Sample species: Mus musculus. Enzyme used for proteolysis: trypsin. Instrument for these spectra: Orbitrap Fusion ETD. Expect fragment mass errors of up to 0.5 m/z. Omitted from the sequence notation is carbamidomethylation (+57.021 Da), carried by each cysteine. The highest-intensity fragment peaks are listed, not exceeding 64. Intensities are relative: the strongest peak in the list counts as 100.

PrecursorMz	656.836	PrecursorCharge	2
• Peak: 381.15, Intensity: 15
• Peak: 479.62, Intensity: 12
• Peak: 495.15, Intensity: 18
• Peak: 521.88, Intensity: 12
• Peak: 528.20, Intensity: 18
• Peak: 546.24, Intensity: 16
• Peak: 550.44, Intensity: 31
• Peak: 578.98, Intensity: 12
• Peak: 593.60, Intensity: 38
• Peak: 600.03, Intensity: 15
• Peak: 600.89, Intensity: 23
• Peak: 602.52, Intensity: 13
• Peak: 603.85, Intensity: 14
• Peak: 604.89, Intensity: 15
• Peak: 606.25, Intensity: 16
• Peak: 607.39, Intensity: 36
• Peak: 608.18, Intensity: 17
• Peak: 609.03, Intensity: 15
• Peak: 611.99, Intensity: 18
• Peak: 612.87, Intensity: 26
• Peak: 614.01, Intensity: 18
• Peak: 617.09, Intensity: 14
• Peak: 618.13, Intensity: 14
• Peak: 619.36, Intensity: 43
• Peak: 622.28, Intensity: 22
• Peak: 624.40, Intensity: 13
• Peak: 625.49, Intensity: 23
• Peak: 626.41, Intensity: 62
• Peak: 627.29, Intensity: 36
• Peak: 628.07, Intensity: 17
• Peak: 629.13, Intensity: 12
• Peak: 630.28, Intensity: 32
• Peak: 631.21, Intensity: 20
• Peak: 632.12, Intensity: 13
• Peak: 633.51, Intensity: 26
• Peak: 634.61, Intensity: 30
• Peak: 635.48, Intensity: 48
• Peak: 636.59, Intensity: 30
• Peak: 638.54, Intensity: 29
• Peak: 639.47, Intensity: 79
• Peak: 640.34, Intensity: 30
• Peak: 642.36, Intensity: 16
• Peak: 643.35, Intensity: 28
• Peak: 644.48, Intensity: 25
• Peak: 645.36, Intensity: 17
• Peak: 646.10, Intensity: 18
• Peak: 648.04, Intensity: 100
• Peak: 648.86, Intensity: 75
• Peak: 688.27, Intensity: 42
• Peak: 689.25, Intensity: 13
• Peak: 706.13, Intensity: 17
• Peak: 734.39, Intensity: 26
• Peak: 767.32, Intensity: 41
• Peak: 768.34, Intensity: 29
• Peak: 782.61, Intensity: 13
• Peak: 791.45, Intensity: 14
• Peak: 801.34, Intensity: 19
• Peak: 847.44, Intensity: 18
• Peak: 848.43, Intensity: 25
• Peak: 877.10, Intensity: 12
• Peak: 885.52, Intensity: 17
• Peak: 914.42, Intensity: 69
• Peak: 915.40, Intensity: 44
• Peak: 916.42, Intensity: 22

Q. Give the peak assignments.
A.
- 381.15: b4-H2O
- 528.20: b5-H2O
- 546.24: b5
- 550.44: y9^2
- 607.39: y10^2
- 648.04: parent-H2O^2
- 734.39: b7
- 767.32: y6
- 914.42: y7
- 915.40: y7 M+1

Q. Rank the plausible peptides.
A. VNGKFSTEFQR
Chance of being right: 0.99

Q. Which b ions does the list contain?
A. b5 and b7.

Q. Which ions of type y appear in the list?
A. y6, y7, y9 and y10.

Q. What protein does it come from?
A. Macrophage-expressed gene 1 protein (Mpeg1, A1L314), residues 125 to 135.

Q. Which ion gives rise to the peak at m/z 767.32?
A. Identity of m/z 767.32: y6 - the last 6 residues (STEFQR), charge 1+.